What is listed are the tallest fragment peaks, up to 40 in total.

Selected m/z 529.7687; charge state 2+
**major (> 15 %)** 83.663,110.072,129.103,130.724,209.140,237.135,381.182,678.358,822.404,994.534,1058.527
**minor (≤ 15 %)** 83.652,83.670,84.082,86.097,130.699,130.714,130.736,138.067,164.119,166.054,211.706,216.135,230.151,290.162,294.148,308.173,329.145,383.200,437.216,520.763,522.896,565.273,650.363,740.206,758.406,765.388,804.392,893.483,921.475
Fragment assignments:
immonium K-NH3	84.082
immonium L/I	86.097
immonium H	110.072
y1	166.054
a2	209.140
SK internal	216.135
y2-CH4SO	230.151
b2	237.135
b3-H2O	290.162
y2	294.148
b3	308.173
AEQ internal	329.145
y3	381.182
b7^2	383.200
b4	437.216
precursor-H2O^2	520.763
b5	565.273
a6	650.363
b6	678.358
y7-CH4SO	758.406
b7	765.388
y7-H2O	804.392
y7	822.404
b8	893.483
y8	921.475
precursor	1058.527
Peptide matches:
1) HVAEQISKM[Oxidation] - 99%
Chemical formula: C44H75N13O15S
Theoretical neutral mass: 1057.5226 Da
Taxon: Homo sapiens
Observed mass: 1057.523 Da

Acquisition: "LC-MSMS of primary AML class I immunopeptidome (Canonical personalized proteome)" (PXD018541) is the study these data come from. Sample origin: Homo sapiens. The sample: material: xenograft tumor from NSG mouse; clinical group: acute myeloid leukemia; extract: MHC class I peptides. The samples were not digested with a protease. The instrument used was Q Exactive HF.